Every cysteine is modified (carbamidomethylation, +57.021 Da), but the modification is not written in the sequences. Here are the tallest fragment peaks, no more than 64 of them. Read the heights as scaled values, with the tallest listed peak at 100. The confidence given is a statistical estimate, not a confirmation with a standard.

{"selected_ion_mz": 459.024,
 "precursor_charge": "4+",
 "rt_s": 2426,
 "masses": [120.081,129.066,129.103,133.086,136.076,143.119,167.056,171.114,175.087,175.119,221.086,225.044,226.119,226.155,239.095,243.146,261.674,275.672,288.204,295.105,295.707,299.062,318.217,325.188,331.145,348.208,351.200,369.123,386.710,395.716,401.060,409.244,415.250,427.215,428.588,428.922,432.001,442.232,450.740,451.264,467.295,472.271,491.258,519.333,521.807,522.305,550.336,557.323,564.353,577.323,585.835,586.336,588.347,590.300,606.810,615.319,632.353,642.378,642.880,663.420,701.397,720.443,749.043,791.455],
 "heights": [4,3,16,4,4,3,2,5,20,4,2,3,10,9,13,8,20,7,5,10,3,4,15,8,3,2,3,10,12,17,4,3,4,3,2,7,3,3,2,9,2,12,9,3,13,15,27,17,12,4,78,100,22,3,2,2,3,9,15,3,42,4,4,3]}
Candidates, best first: {"PKPAGVLGAVNKPLSATGR": 0.99}
PTMs: none
Elemental formula: C81H141N25O23
Monoisotopic mass: 1832.0632 Da
Cleavages seen: 11 of 18
Protein match: Sister chromatid cohesion protein PDS5 homolog A (PDS5A, Q29RF7)
Protein positions: 1135-1153
Species: Homo sapiens
Observed mass: 1832.067 Da
Order not fixed by the main ion series: P1-K2, P3-G5, P13-L14, S15-G18
Annotated peaks: 586.336 -> y(6)-H2O, 585.835 -> y(12)++, 701.397 -> y(7), 550.336 -> b(6), 557.323 -> y(11)++, 522.305 -> y(10)++ M+1, 521.807 -> y(10)++, 472.271 -> y(9)++, 226.119 -> internal PAG, 451.264 -> b(5), 226.155 -> b(2), 642.378 -> y(13)++, 491.258 -> y(5), 243.146 -> internal NK, 325.188 -> internal PAGV, 275.672 -> b(6)++, 171.114 -> internal LG, 577.323 -> y(12)-NH3++, 175.119 -> y(1), 720.443 -> b(8), 415.250 -> y(8)++, 351.200 -> y(7)++, 143.119 -> internal LG-CO, 663.420 -> b(7), 129.066 -> internal AG, 428.588 -> y(13)+++, 348.208 -> y(10)+++

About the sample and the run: The sample originates from Homo sapiens. The digestion used trypsin. MS2 fragmentation method: HCD.